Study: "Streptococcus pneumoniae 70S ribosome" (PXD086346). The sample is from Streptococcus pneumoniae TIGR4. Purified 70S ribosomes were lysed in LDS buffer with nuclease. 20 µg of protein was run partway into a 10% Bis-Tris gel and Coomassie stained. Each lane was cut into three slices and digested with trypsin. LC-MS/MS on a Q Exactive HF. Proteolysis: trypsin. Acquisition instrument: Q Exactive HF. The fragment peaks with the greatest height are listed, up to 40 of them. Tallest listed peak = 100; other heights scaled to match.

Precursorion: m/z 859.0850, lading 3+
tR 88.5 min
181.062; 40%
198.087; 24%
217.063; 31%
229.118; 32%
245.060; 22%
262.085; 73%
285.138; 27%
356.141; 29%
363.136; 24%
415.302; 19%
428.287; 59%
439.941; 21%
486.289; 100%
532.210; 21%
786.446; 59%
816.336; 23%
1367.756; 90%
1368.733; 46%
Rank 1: M[Oxidation]NTADFDFHLPEELIAQTPLEK [possible, 60%] / something else [possible, 40%]
Annotation: b2-CH4SO 198.087, b2-NH3 245.060, b2 262.085, internal-FH 285.138, b3 363.136, y4 486.289, y7 786.446, y12 1367.756